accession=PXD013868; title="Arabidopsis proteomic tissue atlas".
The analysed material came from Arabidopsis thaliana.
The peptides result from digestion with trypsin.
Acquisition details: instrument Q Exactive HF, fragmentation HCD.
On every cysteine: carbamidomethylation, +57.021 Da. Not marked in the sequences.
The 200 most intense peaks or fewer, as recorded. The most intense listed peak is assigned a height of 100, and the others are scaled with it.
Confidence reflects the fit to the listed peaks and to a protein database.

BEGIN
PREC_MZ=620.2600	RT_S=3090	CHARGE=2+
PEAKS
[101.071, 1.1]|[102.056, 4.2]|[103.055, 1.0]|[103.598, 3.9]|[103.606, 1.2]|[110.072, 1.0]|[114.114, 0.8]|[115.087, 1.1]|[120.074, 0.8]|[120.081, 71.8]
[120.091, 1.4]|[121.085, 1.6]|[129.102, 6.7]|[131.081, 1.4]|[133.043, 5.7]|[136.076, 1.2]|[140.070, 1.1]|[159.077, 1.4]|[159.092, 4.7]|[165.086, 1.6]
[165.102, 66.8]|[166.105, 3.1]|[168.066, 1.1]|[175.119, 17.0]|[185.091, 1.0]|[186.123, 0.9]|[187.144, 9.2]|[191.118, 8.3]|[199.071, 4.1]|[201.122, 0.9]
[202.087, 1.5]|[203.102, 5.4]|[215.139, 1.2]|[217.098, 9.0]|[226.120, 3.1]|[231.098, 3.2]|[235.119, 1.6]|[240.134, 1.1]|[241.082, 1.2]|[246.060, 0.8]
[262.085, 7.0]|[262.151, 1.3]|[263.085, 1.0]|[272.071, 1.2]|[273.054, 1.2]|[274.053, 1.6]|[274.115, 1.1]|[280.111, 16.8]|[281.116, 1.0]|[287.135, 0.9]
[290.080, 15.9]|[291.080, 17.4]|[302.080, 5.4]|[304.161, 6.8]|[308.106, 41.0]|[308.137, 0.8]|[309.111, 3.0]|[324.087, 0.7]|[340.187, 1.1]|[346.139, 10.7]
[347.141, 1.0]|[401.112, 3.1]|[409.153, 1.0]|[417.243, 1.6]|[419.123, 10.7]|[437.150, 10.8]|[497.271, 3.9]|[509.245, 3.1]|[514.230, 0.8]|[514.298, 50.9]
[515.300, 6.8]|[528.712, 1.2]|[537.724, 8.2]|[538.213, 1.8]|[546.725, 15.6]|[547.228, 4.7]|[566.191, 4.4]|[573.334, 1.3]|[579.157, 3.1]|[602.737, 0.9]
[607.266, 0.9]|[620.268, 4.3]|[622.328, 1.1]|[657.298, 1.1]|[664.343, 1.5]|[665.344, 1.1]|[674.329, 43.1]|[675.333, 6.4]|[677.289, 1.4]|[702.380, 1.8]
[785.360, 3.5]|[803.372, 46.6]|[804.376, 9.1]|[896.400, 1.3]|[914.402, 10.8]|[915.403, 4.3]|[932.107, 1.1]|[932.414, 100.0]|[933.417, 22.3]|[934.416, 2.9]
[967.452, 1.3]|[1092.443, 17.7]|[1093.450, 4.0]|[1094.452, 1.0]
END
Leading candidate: FCEECPLER - 99%
PTMs: only the fixed ones | Formula: C51H78N14O18S2 | Share of listed intensity explained: 73% | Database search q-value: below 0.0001 | Precursor neutral mass: 1238.505 Da | Stretches of unproven order: none
Peak identities: 102.056 Imm-E; 120.081 Imm-F; 121.085 Imm-F isotope; 133.043 Imm-C(cam); 175.119 y1; 262.085 internal-CE-CO; 272.071 internal-CE-H2O; 280.111 a2; 281.116 a2 isotope; 287.135 y2-NH3; 290.080 internal-CE; 304.161 y2; 308.106 b2; 309.111 b2 isotope; 340.187 internal-PLE; 401.112 internal-CEE-H2O; 409.153 a3; 417.243 y3; 419.123 internal-CEE; 437.150 b3; 497.271 y4-NH3; 514.298 y4; 515.300 y4 isotope; 537.724 y8-H2O++; 538.213 y8-NH3++; 546.725 y8++; 547.228 y8++ isotope; 566.191 b4; 579.157 internal-CEEC; 657.298 y5-NH3; 674.329 y5; 675.333 y5 isotope; 785.360 y6-H2O; 803.372 y6; 804.376 y6 isotope; 914.402 y7-H2O; 915.403 y7-H2O isotope; 932.414 y7; 933.417 y7 isotope; 934.416 y7 2nd isotope; 1092.443 y8; 1093.450 y8 isotope; 1094.452 y8 2nd isotope